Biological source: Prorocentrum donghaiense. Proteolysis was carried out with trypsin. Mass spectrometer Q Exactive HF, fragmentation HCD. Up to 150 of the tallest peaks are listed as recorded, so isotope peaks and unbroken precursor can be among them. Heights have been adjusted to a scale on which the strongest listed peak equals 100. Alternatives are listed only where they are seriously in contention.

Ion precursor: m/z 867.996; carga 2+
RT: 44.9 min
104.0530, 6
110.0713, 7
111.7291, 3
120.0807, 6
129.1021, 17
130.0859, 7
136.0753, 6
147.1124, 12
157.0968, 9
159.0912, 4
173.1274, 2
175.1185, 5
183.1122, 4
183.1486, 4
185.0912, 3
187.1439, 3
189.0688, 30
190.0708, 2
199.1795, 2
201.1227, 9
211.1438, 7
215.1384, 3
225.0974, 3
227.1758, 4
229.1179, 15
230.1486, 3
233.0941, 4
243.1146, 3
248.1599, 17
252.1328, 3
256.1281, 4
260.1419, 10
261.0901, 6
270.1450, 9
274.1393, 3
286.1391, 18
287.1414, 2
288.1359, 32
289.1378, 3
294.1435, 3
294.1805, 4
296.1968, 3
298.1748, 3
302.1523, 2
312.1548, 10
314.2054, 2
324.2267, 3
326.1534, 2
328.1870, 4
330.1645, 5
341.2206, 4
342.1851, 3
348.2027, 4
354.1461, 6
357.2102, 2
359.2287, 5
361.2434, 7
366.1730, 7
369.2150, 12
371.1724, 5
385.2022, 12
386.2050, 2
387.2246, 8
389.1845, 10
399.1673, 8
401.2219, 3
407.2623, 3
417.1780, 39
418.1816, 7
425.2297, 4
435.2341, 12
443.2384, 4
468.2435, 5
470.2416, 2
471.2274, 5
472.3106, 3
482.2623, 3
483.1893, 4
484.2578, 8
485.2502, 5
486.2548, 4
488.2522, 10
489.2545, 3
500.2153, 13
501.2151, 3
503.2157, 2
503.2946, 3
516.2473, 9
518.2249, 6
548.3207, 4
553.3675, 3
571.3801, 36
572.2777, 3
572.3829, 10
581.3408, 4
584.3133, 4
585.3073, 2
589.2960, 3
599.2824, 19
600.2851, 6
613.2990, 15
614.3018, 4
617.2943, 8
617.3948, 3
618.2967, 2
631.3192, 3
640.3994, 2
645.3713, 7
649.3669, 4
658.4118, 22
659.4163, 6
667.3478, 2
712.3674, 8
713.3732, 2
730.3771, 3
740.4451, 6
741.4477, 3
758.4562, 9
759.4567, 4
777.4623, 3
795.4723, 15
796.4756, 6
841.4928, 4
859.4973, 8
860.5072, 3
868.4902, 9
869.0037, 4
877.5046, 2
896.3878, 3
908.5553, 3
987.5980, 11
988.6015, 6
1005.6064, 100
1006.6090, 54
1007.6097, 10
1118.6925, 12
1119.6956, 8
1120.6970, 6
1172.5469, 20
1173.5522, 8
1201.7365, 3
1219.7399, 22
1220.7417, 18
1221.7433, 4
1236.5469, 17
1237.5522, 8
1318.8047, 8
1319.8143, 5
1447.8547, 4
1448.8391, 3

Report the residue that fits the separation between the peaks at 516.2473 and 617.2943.
Measured gap 101.0470 versus residue mass 101.0477: a match to threonine (T).

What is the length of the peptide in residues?
Number of residues: 16.

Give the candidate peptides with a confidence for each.
* MGVEVTIPIHSPLLTK (99%)

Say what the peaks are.
104.0530: Imm-M | 110.0713: Imm-H | 129.1021: y1-H2O | 130.0859: y1-NH3 | 147.1124: y1 | 157.0968: GV internal | 173.1274: VT-CO internal | 183.1122: VT-H2O internal | 183.1486: IP-CO internal | 185.0912: SP internal | 187.1439: TI-CO internal | 189.0688: b2 | 190.0708: b2 iso1 | 199.1795: LL-CO internal | 201.1227: VT internal | 211.1438: IP internal | 215.1384: TI internal | 225.0974: HS internal | 227.1758: LL internal | 229.1179: VE internal | 230.1486: y2-H2O | 248.1599: y2 | 260.1419: a3 | 286.1391: GVE internal | 287.1414: GVE internal iso1 | 288.1359: b3 | 289.1378: b3 iso1 | 296.1968: VTI-H2O internal | 298.1748: SPL internal | 312.1548: EVT-H2O internal | 314.2054: VTI internal | 324.2267: IPI internal | 328.1870: VEV internal | 330.1645: EVT internal | 348.2027: PIH internal | 361.2434: y3 | 389.1845: a4 | 399.1673: b4-H2O | 417.1780: b4 | 418.1816: b4 iso1 | 435.2341: PIHS internal | 488.2522: a5 | 489.2545: a5 iso1 | 516.2473: b5 | 553.3675: y5-H2O | 571.3801: y5 | 572.3829: y5 iso1 | 589.2960: a6 | 599.2824: b6-H2O | 600.2851: b6-H2O iso1 | 617.2943: b6 | 618.2967: b6 iso1 | 640.3994: y6-H2O | 645.3713: PIHSPL internal | 658.4118: y6 | 659.4163: y6 iso1 | 712.3674: b7-H2O | 713.3732: b7-H2O iso1 | 730.3771: b7 | 777.4623: y7-H2O | 795.4723: y7 | 796.4756: y7 iso1 | 908.5553: y8 | 987.5980: y9-H2O | 988.6015: y9-H2O iso1 | 1005.6064: y9 | 1006.6090: y9 iso1 | 1007.6097: y9 iso2 | 1118.6925: y10 | 1119.6956: y10 iso1 | 1120.6970: y10 iso2 | 1201.7365: y11-H2O | 1219.7399: y11 | 1220.7417: y11 iso1 | 1221.7433: y11 iso2 | 1318.8047: y12 | 1319.8143: y12 iso1 | 1447.8547: y13

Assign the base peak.
The peak at m/z 1005.6064 belongs to y9, i.e. the last 9 residues (PIHSPLLTK), charge 1+.

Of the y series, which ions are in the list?
y1, y2, y3, y5, y6, y7, y8, y9, y10, y11, y12 and y13.

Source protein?
50S ribosomal protein L19, chloroplastic (PCOR1329_LOCUS23099, A0ABN9RSR1, Prorocentrum cordatum), residues 551 to 566.